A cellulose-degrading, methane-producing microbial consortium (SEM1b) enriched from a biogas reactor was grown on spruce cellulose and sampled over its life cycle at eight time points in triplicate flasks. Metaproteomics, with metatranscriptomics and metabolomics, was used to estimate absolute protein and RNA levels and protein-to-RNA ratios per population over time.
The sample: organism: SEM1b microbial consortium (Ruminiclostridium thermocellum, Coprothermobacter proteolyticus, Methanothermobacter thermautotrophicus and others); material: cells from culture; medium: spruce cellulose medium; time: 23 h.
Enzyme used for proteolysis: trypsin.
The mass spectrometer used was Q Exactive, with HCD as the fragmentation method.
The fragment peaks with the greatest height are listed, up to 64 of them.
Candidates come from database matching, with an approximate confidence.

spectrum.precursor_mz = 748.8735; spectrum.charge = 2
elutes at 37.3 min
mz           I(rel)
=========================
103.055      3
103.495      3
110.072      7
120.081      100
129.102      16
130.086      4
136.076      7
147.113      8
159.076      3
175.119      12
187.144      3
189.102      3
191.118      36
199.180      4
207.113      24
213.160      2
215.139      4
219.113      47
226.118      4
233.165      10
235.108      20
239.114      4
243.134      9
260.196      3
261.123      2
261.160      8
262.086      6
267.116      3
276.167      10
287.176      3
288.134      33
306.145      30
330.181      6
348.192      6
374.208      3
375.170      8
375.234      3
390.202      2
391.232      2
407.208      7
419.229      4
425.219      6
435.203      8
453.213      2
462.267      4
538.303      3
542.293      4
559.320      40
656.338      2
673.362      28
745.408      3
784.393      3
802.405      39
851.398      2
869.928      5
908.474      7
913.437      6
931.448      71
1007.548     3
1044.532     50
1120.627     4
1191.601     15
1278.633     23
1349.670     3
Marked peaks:
| m/z | ion |
|---|---|
| 120.081 | imm F |
| 931.448 | y8 |
| 1044.532 | y9 |
| 219.113 | b2 |
| 559.320 | y5 |
| 802.405 | y7 |
| 191.118 | a2 |
| 288.134 | b3-H2O |
| 306.145 | b3 |
| 673.362 | y6 |
| 207.113 | SF-CO internal |
| 1278.633 | y11 |
| 235.108 | SF internal |
| 1191.601 | y10 |
| 175.119 | y1 |
| 276.167 | y2 |
| 233.165 | FL-CO internal |
| 243.134 | LE internal |
| 435.203 | b4-H2O |
| 261.160 | FL internal |
| 348.192 | SFL internal |
| 913.437 | y8-H2O |
| 330.181 | SFL-H2O internal |
| 425.219 | a4 |
| 215.139 | LE-CO internal |
| 542.293 | y5-NH3 |
| 462.267 | y4 |
| 419.229 | ASFL internal |
| 159.076 | AS internal |
| 1349.670 | y12 |
| 375.234 | y3 |
| 784.393 | y7-H2O |
| 390.202 | FLE internal |
| 453.213 | b4 |
| 656.338 | y6-NH3 |
Likeliest peptide: FASFLEENPSVTR
Confidence: confident
Molecular formula: C67H101N17O22; Theoretical neutral mass: 1495.7307 Da; Precursor mass error: +1.2 ppm; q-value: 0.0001; From protein: DNA gyrase subunit B (gyrB, A3DHZ9); Organism: Acetivibrio thermocellus; Residues the ladder does not order: none